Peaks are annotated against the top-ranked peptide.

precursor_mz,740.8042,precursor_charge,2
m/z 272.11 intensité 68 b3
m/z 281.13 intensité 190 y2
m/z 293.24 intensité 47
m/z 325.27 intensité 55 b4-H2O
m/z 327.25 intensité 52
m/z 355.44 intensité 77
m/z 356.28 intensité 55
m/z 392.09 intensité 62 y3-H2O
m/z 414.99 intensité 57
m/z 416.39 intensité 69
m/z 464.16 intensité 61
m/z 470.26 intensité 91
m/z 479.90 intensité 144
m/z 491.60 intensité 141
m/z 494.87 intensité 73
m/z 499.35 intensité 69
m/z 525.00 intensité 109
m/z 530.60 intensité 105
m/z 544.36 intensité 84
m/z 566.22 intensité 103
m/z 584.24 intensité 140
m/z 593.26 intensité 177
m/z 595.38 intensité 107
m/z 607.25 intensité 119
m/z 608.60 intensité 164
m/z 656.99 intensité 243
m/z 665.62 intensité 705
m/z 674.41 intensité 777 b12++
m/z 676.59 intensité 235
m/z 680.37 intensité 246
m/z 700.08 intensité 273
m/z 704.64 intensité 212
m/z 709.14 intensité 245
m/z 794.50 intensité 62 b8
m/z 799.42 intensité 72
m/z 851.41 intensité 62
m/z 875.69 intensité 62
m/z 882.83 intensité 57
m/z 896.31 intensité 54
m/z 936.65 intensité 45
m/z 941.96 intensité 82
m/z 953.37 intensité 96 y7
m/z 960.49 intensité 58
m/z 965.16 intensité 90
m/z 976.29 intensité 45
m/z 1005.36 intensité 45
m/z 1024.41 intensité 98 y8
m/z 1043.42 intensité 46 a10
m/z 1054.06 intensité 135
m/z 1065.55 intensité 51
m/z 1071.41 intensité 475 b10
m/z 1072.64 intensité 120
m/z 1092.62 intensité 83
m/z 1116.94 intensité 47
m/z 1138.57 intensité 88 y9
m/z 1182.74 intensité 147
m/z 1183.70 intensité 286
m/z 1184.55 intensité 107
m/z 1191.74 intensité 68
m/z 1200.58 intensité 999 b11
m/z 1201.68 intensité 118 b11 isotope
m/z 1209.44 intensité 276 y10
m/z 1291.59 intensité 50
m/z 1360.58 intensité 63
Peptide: SAIANAEHNYEM(ox)D
Estimated confidence: 99%
Mods: oxidation on M12; Monoisotopic mass: 1479.5936 Da; Precursor error: +0.2 ppm; Explained intensity: 36%; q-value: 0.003; Neutral mass: 1479.594 Da; Peptide ends: one end was not made by the enzyme

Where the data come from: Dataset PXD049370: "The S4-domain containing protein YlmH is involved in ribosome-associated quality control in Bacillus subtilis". The material is from Bacillus subtilis subsp. subtilis str. 168. Sample details: strain: 168; material: cells; medium: LB; extract: anti-FLAG affinity pull-down, in-gel tryptic digest. The digesting enzyme was trypsin. The mass spectrometer was Q Exactive Plus. The fragment scans are low resolution (about ±0.5 m/z).